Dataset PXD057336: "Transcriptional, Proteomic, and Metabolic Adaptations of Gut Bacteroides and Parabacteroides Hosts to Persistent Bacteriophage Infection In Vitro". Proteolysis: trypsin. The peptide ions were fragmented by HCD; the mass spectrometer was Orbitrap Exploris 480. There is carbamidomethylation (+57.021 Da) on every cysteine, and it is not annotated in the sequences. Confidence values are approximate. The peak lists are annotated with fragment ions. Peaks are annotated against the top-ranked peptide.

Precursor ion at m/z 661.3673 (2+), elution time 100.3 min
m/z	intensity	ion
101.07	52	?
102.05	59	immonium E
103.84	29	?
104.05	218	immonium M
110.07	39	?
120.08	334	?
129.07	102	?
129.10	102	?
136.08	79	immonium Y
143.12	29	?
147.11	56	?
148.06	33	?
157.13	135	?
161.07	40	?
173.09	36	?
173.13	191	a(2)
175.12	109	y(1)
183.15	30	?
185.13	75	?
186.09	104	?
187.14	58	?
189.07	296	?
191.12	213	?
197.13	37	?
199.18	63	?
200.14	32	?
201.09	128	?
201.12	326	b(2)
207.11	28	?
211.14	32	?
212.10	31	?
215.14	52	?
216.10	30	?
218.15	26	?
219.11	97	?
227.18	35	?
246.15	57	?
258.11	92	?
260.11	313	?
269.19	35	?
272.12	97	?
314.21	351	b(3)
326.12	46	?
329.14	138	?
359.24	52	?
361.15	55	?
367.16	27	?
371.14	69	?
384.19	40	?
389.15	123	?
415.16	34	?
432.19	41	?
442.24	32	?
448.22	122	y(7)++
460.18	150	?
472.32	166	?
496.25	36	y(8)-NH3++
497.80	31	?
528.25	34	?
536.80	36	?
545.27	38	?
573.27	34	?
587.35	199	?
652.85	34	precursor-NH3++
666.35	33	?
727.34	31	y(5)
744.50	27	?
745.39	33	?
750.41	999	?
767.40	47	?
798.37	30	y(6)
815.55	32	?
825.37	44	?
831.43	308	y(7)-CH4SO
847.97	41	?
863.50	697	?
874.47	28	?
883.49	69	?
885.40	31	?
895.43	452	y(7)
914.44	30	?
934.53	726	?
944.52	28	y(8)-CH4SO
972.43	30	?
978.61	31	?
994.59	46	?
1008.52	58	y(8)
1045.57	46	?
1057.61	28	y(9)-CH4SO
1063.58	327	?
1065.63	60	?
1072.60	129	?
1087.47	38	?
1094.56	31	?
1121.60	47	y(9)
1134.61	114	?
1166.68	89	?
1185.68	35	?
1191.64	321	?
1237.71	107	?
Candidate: SILLPALEYM[+15.9949]R, probability 90%
Molecular formula: C60H100N14O17S
Calculated mass: 1320.7112 Da
Bonds covered: 6 of 10
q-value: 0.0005
Order not fixed by the main ion series: S1-I2, L7-M10
Probably co-isolated: MGAEAIYDLLAR, 2+, precursor 661.84. Ions: b(2) 189.07, y(2) 246.15, b(3) 260.11, y(3) 359.24, b(4) 389.15, b(5) 460.18, y(4) 472.32, b(6) 573.27, y(5) 587.35, y(6) 750.41, y(7) 863.50, y(8) 934.53, y(9) 1063.58, y(10) 1134.61, y(11) 1191.64